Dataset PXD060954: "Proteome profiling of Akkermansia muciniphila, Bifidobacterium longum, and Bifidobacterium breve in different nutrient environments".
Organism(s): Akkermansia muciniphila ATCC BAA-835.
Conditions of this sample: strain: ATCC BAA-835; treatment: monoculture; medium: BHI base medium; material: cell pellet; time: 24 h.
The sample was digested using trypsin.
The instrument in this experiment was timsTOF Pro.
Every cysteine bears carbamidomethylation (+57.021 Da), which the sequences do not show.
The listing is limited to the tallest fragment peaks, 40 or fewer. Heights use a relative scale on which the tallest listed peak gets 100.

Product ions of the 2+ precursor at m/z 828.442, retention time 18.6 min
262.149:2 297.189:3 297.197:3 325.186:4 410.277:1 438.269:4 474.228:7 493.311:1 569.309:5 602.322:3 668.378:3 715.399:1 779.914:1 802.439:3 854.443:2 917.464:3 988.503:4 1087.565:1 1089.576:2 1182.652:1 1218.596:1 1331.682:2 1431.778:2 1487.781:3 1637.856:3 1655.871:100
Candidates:
- PAGVIMVADSLKPDSR - 0.99
PTMs: none; Elemental formula: C71H122N20O23S; Monoisotopic mass: 1654.8712 Da; Intensity explained: 93%; Bond coverage: 12 of 15; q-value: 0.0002; Source protein: Heavy metal translocating P-type ATPase (Amuc_0876, B2UQH4); Cleavage: one end was not made by the enzyme; Order not shown by the fragments: G3-V4, P13-D14, S15-R16
Ion assignments: 262.15: y2; 474.23: y4; 602.32: y5; 715.40: y6; 802.44: y7; 917.46: y8; 988.50: y9; 1087.57: y10; 1218.60: y11; 1331.68: y12; 1487.78: y14; 779.91: y15 2+; 325.19: b4; 438.27: b5; 569.31: b6; 668.38: b7; 854.44: b9; 1182.65: b12; 297.19: a4; 410.28: a5; 1655.87: precursor